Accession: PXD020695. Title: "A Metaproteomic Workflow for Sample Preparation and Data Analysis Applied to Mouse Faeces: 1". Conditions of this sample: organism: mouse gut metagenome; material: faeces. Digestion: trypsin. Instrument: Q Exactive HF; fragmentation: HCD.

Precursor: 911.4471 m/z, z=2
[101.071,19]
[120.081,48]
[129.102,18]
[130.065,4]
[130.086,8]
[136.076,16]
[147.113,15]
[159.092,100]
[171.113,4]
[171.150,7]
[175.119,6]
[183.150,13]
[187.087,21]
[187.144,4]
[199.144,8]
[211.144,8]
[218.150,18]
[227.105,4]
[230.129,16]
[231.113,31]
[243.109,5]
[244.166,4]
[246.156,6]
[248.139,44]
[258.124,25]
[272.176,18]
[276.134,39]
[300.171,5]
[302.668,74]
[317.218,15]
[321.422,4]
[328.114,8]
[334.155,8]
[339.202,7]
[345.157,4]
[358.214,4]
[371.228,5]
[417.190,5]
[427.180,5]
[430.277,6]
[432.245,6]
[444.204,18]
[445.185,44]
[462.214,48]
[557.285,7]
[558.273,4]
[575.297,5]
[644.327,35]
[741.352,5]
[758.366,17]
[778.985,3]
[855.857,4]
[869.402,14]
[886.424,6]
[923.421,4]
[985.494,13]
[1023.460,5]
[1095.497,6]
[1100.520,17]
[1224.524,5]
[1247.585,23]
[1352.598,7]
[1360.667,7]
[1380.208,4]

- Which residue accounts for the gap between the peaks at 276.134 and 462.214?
  Spacing 186.080 -> tryptophan (W), residue mass 186.079.

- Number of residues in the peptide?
  The peptide has 15 residues.

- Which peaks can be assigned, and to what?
  147.113 [y1 +K] | 218.150 [y2 +A] | 317.218 [y3 +V] | 432.245 [y4 +D] | 644.327 [y6 +PD] | 758.366 [y7 +N] | 886.424 [y8 +Q] | 985.494 [y9 +V] | 1100.520 [y10 +D] | 1247.585 [y11 +F] | 1360.667 [y12 +I] | 276.134 [b2 +QF] | 462.214 [b3 +W] | 575.297 [b4 +I] | 129.102 [y1-H2O] | 130.086 [y1-NH3] | 869.402 [y8-NH3] | 258.124 [b2-H2O] | 444.204 [b3-H2O] | 445.185 [b3-NH3] | 557.285 [b4-H2O] | 558.273 [b4-NH3] | 101.071 [a1] | 248.139 [a2] | 171.113 [VA internal] | 243.109 [QN internal] | 272.176 [WI-CO internal] | 300.171 [WI internal] | 328.114 [PDD internal] | 334.155 [FW internal] | 427.180 [PDDV internal] | 120.081 [Imm-F] | 159.092 [Imm-W]

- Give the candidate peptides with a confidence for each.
  QFWIFDVQNPDDVAK (secure, 99%)